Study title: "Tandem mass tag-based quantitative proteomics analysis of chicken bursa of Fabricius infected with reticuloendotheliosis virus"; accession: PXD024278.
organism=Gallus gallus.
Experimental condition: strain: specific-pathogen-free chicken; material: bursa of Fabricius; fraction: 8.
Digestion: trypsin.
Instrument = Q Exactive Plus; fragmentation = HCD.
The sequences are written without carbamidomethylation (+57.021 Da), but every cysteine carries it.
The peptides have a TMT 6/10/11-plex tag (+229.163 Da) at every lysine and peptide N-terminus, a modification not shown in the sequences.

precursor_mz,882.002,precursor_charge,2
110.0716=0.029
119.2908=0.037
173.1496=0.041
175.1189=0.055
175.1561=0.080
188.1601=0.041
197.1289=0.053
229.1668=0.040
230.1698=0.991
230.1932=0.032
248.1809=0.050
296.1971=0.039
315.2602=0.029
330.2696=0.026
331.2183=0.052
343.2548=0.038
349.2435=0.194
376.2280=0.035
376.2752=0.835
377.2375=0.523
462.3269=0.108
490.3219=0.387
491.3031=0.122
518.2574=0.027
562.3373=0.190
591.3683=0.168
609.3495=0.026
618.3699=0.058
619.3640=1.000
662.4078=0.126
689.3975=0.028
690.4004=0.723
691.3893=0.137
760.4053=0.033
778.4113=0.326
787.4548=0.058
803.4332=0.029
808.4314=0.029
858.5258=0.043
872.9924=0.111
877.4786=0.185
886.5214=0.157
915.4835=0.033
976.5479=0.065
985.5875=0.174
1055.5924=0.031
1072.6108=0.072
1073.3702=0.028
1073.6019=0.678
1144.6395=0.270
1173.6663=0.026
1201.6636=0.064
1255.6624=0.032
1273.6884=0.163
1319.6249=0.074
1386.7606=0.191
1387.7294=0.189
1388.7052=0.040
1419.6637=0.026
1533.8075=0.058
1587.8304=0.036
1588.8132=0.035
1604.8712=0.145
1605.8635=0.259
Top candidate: FLEAPVVSEADK
Confidence in the match: high, 99%
Modifications: only the fixed ones; Molecular formula: C75[13C]8H133N15[15N]2O24; Cleavages seen: 11 of 11; Neutral mass: 1761.989 Da; Residues the ladder does not order: none
Peaks accounted for: 197.13 (PV internal) | 230.17 (tag ion) | 296.20 (PVV internal) | 349.24 (a1) | 376.28 (y1) | 377.24 (b1) | 462.33 (a2) | 490.32 (b2) | 491.30 (y2) | 562.34 (y3) | 591.37 (a3) | 619.36 (b3) | 662.41 (a4) | 690.40 (b4) | 760.41 (y5-H2O) | 778.41 (y5) | 787.45 (b5) | 858.53 (a6) | 872.99 (precursor-H2O++) | 877.48 (y6) | 886.52 (b6) | 976.55 (y7) | 985.59 (b7) | 1055.59 (y8-H2O) | 1072.61 (b8) | 1073.60 (y8) | 1144.64 (y9) | 1173.67 (a9) | 1201.66 (b9) | 1255.66 (y10-H2O) | 1273.69 (y10) | 1386.76 (y11) | 1387.73 (b11)